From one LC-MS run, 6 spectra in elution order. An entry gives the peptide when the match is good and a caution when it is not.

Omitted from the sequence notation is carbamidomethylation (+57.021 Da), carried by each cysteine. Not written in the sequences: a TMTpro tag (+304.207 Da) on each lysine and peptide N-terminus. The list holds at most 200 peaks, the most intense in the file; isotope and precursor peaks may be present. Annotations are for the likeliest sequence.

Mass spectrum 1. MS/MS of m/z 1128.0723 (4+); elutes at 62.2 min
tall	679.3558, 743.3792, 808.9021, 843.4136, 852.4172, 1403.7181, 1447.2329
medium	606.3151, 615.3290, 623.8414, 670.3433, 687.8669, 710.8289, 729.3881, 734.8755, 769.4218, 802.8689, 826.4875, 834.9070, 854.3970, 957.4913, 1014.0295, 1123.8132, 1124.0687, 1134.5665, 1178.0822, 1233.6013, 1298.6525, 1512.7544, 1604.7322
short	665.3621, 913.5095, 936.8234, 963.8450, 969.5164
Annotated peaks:
606.3151: b9-H2O 2+
615.3290: b9 2+
670.3433: b10-H2O 2+
679.3558: b10 2+
710.8289: y12 2+
734.8755: b11-NH3 2+
743.3792: b11 2+
802.8689: y14 2+
808.9021: b12 2+
843.4136: b13-H2O 2+
852.4172: b13 2+
854.3970: y8
913.5095: b6
957.4913: b15 2+
1014.0295: b16 2+
1123.8132: p-NH3 4+
1124.0687: p-NH3 4+ iso1
1134.5665: y18 2+
1178.0822: y19 2+
1233.6013: y20-NH3 2+
1298.6525: y21 2+
1403.7181: y23 2+
1447.2329: y24 2+
1512.7544: y25 2+
1604.7322: y14
Interpretation: SHPSLSTTNQQMSPIIQSGSSKPSPIY[Phospho]ISSYSSPAR
Estimated confidence: probable
Organism: Homo sapiens; Neutral mass: 4508.260 Da

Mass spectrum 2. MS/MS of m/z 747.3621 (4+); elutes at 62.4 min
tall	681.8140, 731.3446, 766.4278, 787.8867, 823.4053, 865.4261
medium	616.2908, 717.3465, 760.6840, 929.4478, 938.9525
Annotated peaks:
616.2908: b7 2+
681.8140: b8 2+
731.3446: b9 2+
766.4278: y4
787.8867: b10 2+
823.4053: b11 2+
929.4478: b13-H2O 2+
Interpretation: NREGLNY[Phospho]MVLATECGQGEEK
Estimated confidence: probable
Organism: Homo sapiens; Neutral mass: 2985.419 Da

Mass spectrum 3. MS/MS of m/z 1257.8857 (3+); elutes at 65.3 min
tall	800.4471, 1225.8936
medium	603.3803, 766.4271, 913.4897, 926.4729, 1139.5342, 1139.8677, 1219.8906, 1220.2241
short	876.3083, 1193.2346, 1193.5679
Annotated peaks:
603.3803: b3
800.4471: b9 2+
876.3083: y9-H3PO4
913.4897: b11 2+
926.4729: b5
Interpretation: QVAYCPSGKPEGLNY[Phospho]ACLTHSGYGDGS[Phospho]D
Estimated confidence: outside chance
Other candidates: QVAYCPSGKPEGLNY[Phospho]ACLTHS[Phospho]GYGDGSD [outside chance]; QVAYCPSGKPEGLNY[Phospho]ACLTHSGY[Phospho]GDGSD [outside chance]
Localization is not certain.
Neutral mass: 3770.635 Da

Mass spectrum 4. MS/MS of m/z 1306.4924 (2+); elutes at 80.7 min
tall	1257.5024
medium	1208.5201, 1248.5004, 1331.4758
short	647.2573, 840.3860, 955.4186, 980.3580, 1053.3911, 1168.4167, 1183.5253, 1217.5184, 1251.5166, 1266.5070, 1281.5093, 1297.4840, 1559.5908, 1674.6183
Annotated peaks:
647.2573: y5
840.3860: b5-H3PO4
955.4186: b6-H3PO4
980.3580: y8
1053.3911: b6
1168.4167: y10
1183.5253: b8-H3PO4
1257.5024: p-H3PO4 2+
1281.5093: b8
1297.4840: p-H2O 2+
1331.4758: y11
1559.5908: y13
1674.6183: y14
Interpretation: S[Phospho]MGYDDLDYGMMSDY[Phospho]GTAR
Estimated confidence: probable
Organism: Homo sapiens; Neutral mass: 2610.970 Da

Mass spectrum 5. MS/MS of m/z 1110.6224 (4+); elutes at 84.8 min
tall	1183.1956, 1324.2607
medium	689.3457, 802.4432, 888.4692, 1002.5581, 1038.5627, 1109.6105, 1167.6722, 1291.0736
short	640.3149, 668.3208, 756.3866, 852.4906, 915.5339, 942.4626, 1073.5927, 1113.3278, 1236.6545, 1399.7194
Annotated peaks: none made
Interpretation: none found
Neutral mass: 4438.460 Da

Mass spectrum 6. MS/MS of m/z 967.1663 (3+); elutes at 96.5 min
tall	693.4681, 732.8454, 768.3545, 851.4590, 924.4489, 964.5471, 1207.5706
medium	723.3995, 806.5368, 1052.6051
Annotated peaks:
723.3995: b4
806.5368: y4
851.4590: b5
964.5471: b6
1052.6051: y6
1207.5706: b7
Interpretation: AEAFQLY[Phospho]QEAAQLDMLLEK
Estimated confidence: probable
Organism: Homo sapiens; Neutral mass: 2898.477 Da

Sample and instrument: Sample organism: Homo sapiens. Sample details: strain: Cuto28 (ROS1 fusion lung adenocarcinoma cell line); material: cells. Protein digestion was performed with trypsin. Instrument | Q Exactive.